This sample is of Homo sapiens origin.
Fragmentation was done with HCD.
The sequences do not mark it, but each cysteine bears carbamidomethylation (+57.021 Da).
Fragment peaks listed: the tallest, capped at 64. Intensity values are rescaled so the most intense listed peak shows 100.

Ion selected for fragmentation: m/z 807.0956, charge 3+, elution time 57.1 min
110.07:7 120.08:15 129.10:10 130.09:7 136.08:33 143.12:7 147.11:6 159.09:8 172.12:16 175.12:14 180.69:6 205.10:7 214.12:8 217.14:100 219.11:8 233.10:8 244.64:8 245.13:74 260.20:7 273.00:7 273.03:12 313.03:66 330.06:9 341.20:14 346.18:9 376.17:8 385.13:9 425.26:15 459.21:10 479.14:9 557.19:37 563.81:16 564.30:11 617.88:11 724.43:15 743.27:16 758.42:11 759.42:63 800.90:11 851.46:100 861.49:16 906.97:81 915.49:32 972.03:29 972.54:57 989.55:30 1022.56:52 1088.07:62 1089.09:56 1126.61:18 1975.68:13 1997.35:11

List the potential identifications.
MLMTLQGLEYLHQHWILHR
Confidence: very strong

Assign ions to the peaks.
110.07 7 imm H
120.08 15 n/a
129.10 10 n/a
130.09 7 n/a
136.08 33 imm Y
143.12 7 n/a
147.11 6 n/a
159.09 8 imm W
172.12 16 n/a
175.12 14 y1
180.69 6 n/a
205.10 7 MT-CO internal
214.12 8 n/a
217.14 100 a2
219.11 8 n/a
233.10 8 MT internal
244.64 8 n/a
245.13 74 b2
260.20 7 n/a
273.00 7 n/a
273.03 12 n/a
313.03 66 n/a
330.06 9 n/a
341.20 14 n/a
346.18 9 LMT internal
376.17 8 b3
385.13 9 n/a
425.26 15 y3
459.21 10 b4-H2O
479.14 9 n/a
557.19 37 n/a
563.81 16 y8++
564.30 11 n/a
617.88 11 n/a
724.43 15 y5
743.27 16 n/a
758.42 11 n/a
759.42 63 n/a
800.90 11 n/a
851.46 100 y13++
861.49 16 y6
906.97 81 y14-NH3++
915.49 32 y14++
972.03 29 y15++
972.54 57 y7-NH3
989.55 30 y7
1022.56 52 y16++
1088.07 62 y17++
1089.09 56 n/a
1126.61 18 y8
1975.68 13 n/a
1997.35 11 n/a

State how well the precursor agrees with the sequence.
The error is +8.1 ppm, given a calculated m/z of 807.0890.

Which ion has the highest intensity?
The peak at m/z 851.46 comes from y13++, that is, the last 13 residues (GLEYLHQHWILHR), charge 2+.

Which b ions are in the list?
b2 and b3.